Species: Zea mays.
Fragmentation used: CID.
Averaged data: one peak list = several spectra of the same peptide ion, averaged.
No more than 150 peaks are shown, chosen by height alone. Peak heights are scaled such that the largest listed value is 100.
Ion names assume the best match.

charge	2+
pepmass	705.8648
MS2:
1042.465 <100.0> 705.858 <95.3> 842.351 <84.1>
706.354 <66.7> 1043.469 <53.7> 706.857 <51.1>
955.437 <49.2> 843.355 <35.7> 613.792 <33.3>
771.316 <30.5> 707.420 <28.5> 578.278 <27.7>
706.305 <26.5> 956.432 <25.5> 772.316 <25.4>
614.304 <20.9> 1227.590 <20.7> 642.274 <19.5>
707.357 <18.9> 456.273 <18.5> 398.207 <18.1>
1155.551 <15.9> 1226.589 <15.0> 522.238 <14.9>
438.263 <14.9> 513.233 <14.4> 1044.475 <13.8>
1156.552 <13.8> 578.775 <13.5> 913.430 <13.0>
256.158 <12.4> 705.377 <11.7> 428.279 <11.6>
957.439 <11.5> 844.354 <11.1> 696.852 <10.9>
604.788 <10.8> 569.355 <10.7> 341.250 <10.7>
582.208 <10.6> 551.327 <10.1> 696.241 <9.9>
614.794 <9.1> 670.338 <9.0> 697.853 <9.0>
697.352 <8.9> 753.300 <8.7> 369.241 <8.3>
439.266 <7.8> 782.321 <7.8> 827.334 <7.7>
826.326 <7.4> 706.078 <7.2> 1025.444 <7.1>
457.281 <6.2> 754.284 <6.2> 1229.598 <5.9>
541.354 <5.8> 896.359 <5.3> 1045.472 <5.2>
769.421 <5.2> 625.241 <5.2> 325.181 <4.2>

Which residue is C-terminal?
Lysine, symbol K.

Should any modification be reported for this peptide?
No.

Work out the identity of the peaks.
- y3 +HNK, 398.207
- y4 +D, 513.233
- y5 +E, 642.274
- y6 +E, 771.316
- y7 +A, 842.351
- y8 +L, 955.437
- y9 +S, 1042.465
- y10 +L, 1155.551
- y10^2, 578.278
- y11 +A, 1226.589
- y11^2, 613.792
- y12^2 +I, 670.338
- b3 +AIA, 256.158
- b4 +L, 369.241
- b5 +S, 456.273
- b6 +L, 569.355
- b8 +AE, 769.421
- y5-NH3, 625.241
- y6-H2O, 753.300
- y6-NH3, 754.284
- y9-NH3, 1025.444
- y11-H2O^2, 604.788
- b5-H2O, 438.263
- a4, 341.250
- a5, 428.279
- a6, 541.354
- parent-H2O^2, 696.852
- parent^2, 705.858
- b5-H2O iso1, 439.266
- b5 iso1, 457.281
- y10^2 iso1, 578.775
- y11^2 iso1, 614.304
- parent-H2O^2 iso1, 697.352
- parent-H2O^2 iso2, 697.853
- parent^2 iso1, 706.354
- parent^2 iso2, 706.857
- parent^2 iso3, 707.357
- y6 iso1, 772.316
- y7 iso1, 843.355
- y7 iso2, 844.354
- y8 iso1, 956.432
- y8 iso2, 957.439
- y9 iso1, 1043.469
- y9 iso2, 1044.475
- y9 iso3, 1045.472
- y10 iso1, 1156.552
- y11 iso1, 1227.590

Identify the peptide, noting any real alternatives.
1. AIALSLAEEDHNK, 0.99

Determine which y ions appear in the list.
y3, y4, y5, y6, y7, y8, y9, y10, y11 and y12.

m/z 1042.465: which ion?
The signal at m/z 1042.465 corresponds to y9, namely the last 9 residues (SLAEEDHNK), charge 1+.